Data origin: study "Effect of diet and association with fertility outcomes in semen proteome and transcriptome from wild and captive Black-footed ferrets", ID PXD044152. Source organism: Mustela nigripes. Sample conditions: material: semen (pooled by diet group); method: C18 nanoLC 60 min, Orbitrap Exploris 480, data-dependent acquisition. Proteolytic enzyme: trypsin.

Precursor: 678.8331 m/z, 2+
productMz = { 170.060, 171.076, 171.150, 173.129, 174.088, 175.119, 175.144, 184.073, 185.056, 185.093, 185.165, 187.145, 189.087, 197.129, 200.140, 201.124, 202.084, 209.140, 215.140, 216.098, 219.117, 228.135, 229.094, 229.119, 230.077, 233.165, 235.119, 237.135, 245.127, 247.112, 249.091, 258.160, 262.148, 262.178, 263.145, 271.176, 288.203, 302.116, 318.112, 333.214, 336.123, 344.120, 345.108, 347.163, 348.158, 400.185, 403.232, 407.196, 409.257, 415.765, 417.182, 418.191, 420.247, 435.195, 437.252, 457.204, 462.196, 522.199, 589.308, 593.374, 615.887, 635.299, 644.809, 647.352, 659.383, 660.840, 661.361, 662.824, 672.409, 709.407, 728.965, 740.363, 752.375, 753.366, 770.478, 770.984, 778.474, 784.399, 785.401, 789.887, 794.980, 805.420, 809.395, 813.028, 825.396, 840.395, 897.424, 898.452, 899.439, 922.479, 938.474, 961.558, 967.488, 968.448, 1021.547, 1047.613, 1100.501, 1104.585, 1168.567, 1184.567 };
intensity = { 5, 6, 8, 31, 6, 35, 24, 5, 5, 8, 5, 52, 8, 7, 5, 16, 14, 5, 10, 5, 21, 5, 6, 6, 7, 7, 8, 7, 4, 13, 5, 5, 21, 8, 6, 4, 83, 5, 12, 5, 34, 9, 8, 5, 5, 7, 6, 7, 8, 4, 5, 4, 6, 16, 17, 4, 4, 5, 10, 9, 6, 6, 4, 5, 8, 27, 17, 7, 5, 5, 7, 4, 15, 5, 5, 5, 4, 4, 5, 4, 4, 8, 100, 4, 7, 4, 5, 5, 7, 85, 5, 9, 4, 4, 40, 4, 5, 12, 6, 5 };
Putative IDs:
1. STM[+15.9949]VLGYWDIR | 0.99
Modified residues: oxidation on M3
Formula: C61H93N15O18S
Calculated monoisotopic mass: 1355.6544 Da
Share of listed intensity explained: 49%
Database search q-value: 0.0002
Neutral mass: 1355.652 Da
Fragment matches:
171.076  b(2)-18
175.119  y(1)
189.087  b(2)
201.124  int(DI-28)
219.117  int(M[+15.9949]V-28)
229.119  int(DI)
247.112  int(M[+15.9949]V)
249.091  int(TM[+15.9949])
271.176  y(2)-17
288.203  y(2)
302.116  int(WD)
318.112  b(3)-18
336.123  b(3)
348.158  int(TM[+15.9949]V)
403.232  y(3)
407.196  a(4)
417.182  b(4)-18
435.195  b(4)
522.199  int(GYWD)
589.308  y(4)
752.375  y(5)
809.395  y(6)
922.479  y(7)
1021.547  y(8)
1104.585  y(9)-64